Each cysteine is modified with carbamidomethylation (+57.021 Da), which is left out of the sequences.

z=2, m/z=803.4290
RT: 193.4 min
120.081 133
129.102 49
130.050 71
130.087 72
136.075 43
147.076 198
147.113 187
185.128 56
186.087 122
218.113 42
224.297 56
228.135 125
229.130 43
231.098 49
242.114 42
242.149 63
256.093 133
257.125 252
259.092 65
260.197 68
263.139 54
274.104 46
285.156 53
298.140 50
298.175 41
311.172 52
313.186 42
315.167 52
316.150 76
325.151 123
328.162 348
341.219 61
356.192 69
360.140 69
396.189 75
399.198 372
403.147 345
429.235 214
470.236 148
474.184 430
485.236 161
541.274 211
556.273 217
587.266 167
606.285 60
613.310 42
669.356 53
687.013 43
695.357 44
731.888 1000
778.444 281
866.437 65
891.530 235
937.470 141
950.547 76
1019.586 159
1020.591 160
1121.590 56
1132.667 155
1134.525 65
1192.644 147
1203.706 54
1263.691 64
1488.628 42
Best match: [Carbamyl]-TEEALQLYNQIIK 99%
Modified residues: carbamylation on the N-terminus
Formula: C71H116N18O24
Precursor mass error: +1.5 ppm
Protein match: Signal recognition particle subunit SRP72 (SRP72, O76094)
Position in protein: 242-254
Taxon: Homo sapiens
Residues the ladder does not order: T1-E2, Y8-I11
Identified fragments: {"474.18": "b4", "403.15": "b3", "778.44": "y6", "891.53": "y7", "147.11": "y1", "587.27": "b5", "1020.59": "y8 isotope", "1019.59": "y8", "1132.67": "y9", "256.09": "b2-H2O", "130.09": "y1-NH3", "356.19": "NQI internal", "260.20": "y2", "1203.71": "y10", "129.10": "y1-H2O", "274.10": "b2", "136.08": "immonium Y", "313.19": "ALQ internal"}

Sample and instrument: The sample was taken from Homo sapiens. Experimental condition: material: cells; strain: 143B.TK- and its rho0 derivative (mixed); method: SILAC labelling, Q Exactive; silac mix: rho0 cells versus parental 143B.TK- cells. Proteolysis: trypsin. Fragmentation by HCD.